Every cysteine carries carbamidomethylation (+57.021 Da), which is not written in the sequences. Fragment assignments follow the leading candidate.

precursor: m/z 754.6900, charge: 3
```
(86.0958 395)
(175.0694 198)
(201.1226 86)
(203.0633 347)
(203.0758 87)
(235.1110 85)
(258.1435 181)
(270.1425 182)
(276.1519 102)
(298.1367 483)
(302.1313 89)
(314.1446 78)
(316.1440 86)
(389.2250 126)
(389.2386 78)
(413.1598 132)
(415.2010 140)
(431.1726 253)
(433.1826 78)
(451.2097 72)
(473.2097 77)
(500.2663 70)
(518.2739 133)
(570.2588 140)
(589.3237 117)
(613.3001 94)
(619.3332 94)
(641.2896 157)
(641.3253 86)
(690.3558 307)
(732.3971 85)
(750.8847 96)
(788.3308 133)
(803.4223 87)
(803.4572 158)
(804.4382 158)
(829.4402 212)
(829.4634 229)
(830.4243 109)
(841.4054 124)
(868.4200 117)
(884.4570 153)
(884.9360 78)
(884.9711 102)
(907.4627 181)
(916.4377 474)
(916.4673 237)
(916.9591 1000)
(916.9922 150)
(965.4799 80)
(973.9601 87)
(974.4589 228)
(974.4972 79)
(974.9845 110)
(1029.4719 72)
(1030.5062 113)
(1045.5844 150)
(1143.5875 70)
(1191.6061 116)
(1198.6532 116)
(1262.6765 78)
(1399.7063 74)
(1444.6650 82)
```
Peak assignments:
b3-H2O	298.1367
imm. L/I	86.0958
b2	203.0633
y6	690.3558
b4	431.1726
y16^2+	916.4673
a2	175.0694
y2-H2O	258.1435
y16-H2O^2+	907.4627
y7	803.4572
y16-CH4SO^2+	884.4570
int(PSFTH)	570.2588
y4	518.2739
b4-H2O	413.1598
y5	589.3237
y10	1191.6061
y11-CH4SO	1198.6532
y18^2+	1030.5062
y2	276.1519
y13^2+	750.8847
int(TAE)	302.1313
y17^2+	973.9601
int(SL)	201.1226
b3	316.1440
y17-NH3^2+	965.4799
y3	389.2386
y11	1262.6765
int(SFTH)	473.2097
y12	1399.7063
y4-H2O	500.2663
Suggested sequence: DSLDPSFTHAM[+15.9949]QLLTAEIEK
Match probability: 0.99
Precursor error: -17.8 ppm
Bond coverage: 13 of 19
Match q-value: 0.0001
Observed mass: 2261.048 Da

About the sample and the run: Taxon: Homo sapiens. Proteins were cut into peptides with trypsin. MS used: TripleTOF 5600.